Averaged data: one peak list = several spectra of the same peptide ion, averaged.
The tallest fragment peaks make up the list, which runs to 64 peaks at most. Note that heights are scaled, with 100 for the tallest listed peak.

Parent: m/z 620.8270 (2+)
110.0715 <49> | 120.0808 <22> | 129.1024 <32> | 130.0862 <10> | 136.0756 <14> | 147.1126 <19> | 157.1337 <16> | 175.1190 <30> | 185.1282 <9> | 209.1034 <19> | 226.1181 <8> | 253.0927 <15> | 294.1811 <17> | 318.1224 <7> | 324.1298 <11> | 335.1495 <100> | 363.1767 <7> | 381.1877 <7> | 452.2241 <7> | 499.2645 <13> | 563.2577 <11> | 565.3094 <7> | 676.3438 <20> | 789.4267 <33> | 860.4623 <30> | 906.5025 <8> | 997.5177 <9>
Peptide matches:
1. KDHALLIDC[Carbamidomethyl]R, 99%
Mods: carbamidomethylation on C9
Elemental formula: C52H89N17O16S
Share of listed intensity explained: 79%
Bonds covered: 7 of 9
Source protein: Galactokinase (galK, P0A6T3)
Protein positions: 183-192
Organism: Escherichia coli
Annotation: y2 (335.1495), H immonium (110.0715), y6 (789.4267), y7 (860.4623), y1 (175.1190), y5 (676.3438), int. HA (209.1034), int. AL-CO (157.1337), int. DH (253.0927), y8 2+ (499.2645), int. DHA (324.1298), y4 (563.2577), y8 (997.5177), int. AL (185.1282), b8 (906.5025), b2-H2O (226.1181), b4 (452.2241), y2-NH3 (318.1224), b3-H2O (363.1767), b5 (565.3094), b3 (381.1877)

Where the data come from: Organism of origin: Escherichia coli. Dissociation method: HCD.